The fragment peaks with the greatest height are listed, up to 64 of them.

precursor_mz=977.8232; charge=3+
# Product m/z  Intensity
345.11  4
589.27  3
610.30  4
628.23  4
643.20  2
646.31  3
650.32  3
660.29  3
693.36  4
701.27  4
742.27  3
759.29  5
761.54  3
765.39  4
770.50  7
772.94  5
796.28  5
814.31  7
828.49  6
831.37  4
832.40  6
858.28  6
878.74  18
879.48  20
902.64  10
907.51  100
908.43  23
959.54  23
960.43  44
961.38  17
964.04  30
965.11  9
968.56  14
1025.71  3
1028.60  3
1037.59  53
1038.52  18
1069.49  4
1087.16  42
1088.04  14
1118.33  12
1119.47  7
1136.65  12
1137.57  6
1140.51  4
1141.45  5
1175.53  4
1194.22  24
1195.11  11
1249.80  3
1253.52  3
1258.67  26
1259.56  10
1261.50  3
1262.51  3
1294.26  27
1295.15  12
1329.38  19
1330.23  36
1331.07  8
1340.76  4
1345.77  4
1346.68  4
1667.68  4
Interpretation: C(+57.02)LAAEDVVFIGPDTHAIQAMGDK(+8.01)IESK(+8.01) - good, 90%
Calculated mass: 2930.4489 Da; Error: -0.4 ppm; Share of listed intensity explained: 57%; Backbone bonds with an ion: 12 of 26; From protein: Propionyl-CoA carboxylase alpha chain, mitochondrial (PCCA, P05165); Taxon: Homo sapiens; Precursor neutral mass: 2930.448 Da
Fragment annotation: [(907.51, "y17++"), (1037.59, "y19++"), (960.43, "b18-H2O++"), (1087.16, "y20++"), (964.04, "y18++"), (1294.26, "y24++"), (1258.67, "y23++"), (1194.22, "y22++"), (1329.38, "y25++"), (878.74, "y16++"), (1118.33, "b10"), (1136.65, "y21++"), (1119.47, "b10 M+1"), (858.28, "b8"), (759.29, "b7"), (772.94, "y14++"), (1175.53, "b11"), (345.11, "b3"), (1345.77, "b25++"), (660.29, "b6"), (1249.80, "y23-H2O++"), (1028.60, "y19-H2O++")]

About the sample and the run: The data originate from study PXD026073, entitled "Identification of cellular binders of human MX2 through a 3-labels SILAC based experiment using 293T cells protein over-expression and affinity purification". Species of origin: Homo sapiens. Protease for the digest: trypsin. What were the spectra measured on? LTQ Orbitrap Velos. Fragment tolerance: 0.5 m/z.